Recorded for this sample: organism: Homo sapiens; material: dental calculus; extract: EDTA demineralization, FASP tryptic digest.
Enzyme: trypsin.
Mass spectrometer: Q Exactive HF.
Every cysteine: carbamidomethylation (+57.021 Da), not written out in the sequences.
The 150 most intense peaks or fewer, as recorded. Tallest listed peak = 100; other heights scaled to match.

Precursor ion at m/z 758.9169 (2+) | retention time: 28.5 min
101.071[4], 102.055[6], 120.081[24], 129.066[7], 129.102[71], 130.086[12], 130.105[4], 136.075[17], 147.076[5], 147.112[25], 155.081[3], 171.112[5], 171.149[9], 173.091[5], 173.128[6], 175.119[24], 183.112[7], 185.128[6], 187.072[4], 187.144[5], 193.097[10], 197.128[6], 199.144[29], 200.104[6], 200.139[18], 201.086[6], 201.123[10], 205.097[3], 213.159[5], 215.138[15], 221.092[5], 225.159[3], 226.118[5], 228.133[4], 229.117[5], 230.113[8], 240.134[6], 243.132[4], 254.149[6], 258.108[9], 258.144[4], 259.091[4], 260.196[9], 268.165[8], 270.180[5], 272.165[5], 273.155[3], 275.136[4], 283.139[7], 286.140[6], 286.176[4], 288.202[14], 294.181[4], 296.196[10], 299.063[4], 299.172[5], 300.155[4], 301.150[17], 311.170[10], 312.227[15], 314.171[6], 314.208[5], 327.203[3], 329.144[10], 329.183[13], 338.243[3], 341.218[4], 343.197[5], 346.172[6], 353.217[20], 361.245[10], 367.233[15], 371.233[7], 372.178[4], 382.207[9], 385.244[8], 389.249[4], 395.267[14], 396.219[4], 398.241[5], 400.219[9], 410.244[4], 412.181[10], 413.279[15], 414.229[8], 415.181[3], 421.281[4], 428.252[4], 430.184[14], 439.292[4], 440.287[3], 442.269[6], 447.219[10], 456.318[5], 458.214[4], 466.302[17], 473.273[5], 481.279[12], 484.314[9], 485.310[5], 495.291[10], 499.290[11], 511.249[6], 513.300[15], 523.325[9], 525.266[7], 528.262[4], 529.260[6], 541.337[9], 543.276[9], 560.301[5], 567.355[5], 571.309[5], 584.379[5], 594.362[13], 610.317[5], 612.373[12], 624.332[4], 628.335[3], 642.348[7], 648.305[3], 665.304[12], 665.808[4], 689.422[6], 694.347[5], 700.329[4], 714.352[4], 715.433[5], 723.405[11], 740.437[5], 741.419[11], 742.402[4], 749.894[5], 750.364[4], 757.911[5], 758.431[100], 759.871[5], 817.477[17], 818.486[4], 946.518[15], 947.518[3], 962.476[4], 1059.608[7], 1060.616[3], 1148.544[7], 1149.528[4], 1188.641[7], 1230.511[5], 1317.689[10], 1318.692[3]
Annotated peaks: 147.112 y1 +K; 260.196 y2 +L; 361.245 y3 +T; 689.422 y7; 817.477 y9 +GA; 946.518 y10 +E; 1059.608 y11 +L; 1188.641 y12 +Q[+0.9840]; 1317.689 y13 +E; 723.405 y14^2 +K; 200.139 b2 +AK; 329.183 b3 +E; 571.309 b5 +Q[+0.9840]L; 529.260 b11^2; 129.102 y1-18; 130.086 y1-17; 183.112 b2-17; 311.170 b3-18; 102.055 imm(E); 130.105 y1-18 iso1; 818.486 y9 iso1; 947.518 y10 iso1; 1060.616 y11 iso1; 1318.692 y13 iso1
Ranked matches:
* AKEQ[+0.9840]LEGAGATVTLK (confidence 99%)
Elemental formula: C65H113N17O24; Calculated mass: 1515.8144 Da; Explained intensity: 22%; Bond coverage: 11 of 14; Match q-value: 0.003; Stretches of unproven order: G7-A8, G9-T11